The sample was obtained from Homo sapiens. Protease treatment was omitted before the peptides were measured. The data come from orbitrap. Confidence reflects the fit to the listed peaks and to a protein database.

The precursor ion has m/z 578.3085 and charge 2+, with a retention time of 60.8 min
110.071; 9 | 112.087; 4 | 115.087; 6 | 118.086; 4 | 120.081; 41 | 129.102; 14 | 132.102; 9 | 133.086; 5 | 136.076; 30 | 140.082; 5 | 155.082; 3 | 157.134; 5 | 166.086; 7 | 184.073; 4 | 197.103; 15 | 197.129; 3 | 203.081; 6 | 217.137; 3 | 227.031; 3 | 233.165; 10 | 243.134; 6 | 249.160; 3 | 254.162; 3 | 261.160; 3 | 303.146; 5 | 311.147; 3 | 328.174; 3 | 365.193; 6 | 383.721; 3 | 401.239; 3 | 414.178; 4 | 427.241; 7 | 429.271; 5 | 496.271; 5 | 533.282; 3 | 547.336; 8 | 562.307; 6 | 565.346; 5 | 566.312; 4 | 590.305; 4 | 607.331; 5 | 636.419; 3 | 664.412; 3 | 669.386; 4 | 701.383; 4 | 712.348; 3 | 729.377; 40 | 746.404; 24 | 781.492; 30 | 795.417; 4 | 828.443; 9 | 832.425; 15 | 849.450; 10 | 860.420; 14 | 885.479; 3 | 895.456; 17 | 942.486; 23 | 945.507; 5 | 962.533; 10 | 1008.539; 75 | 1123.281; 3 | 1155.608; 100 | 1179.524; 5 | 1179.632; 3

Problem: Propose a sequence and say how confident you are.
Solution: GRNVYRMLF [high]

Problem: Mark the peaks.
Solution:
ion	m/z
imm. R-NH3	112.09
imm. F	120.08
imm. Y	136.08
y1	166.09
b2-NH3	197.10
y2-H2O	261.16
b3-NH3	311.15
b3	328.17
y5(2+)	365.19
b4	427.24
int. RNVY	533.28
a5	562.31
y4	566.31
b5	590.31
y5-NH3	712.35
y5	729.38
b6	746.40
y6	828.44
b7-NH3	860.42
y7	942.49
parent	1155.61

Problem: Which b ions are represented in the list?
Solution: b3, b4, b5 and b6.